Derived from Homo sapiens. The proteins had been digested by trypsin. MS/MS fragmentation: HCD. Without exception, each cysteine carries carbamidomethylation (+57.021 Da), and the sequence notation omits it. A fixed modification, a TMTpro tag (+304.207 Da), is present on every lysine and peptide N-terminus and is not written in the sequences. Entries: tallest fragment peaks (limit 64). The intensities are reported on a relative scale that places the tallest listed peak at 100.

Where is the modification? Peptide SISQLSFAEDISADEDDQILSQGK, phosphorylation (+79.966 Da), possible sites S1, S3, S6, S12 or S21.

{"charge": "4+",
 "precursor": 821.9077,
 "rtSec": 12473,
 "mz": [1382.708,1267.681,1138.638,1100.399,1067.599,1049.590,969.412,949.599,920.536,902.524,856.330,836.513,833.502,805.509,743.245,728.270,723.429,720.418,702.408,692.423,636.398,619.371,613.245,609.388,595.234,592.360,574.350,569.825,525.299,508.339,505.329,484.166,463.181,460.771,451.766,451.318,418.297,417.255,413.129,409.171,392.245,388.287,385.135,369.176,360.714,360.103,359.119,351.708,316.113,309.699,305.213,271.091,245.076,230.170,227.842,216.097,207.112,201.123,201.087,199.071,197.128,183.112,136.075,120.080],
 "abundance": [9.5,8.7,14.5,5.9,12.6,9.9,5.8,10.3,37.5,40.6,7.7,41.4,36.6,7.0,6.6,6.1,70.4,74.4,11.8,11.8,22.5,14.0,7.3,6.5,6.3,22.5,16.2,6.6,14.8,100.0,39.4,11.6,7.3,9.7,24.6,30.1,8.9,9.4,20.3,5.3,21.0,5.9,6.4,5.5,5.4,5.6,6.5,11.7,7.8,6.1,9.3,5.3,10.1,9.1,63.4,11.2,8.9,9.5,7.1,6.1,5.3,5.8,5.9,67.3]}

The site is S12: SISQLSFAEDIS[Phospho]ADEDDQILSQGK. Judged by b6 at 920.536, b7 at 1067.599 and b8 at 1138.638, the fit is to S12 and not to S6. The ions b4 at 720.418, b5 at 833.502 and b6 at 920.536 fit S12 and not S3. The modification must be on S12, not on S21, to fit y4 at 723.429, y5 at 836.513 and y6 at 949.599.

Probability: 99%
Peak assignments: 451.318 = y1 | 508.339 = y2 | 636.398 = y3 | 723.429 = y4 | 836.513 = y5 | 949.599 = y6 | 392.245 = b1 | 505.329 = b2 | 592.360 = b3 | 720.418 = b4 | 833.502 = b5 | 920.536 = b6 | 1067.599 = b7 | 1138.638 = b8 | 1267.681 = b9 | 1382.708 = b10 | 619.371 = y3-NH3 | 574.350 = b3-H2O | 702.408 = b4-H2O | 902.524 = b6-H2O | 1049.590 = b7-H2O | 692.423 = a4 | 805.509 = a5 | 183.112 = int IS-H2O | 201.087 = int AE | 201.123 = int IS | 216.097 = int SQ | 245.076 = int ED | 316.113 = int AED | 359.119 = int DDQ | 360.103 = int DED | 463.181 = int FAED | 120.080 = immonium F | 305.213 = cleaved tag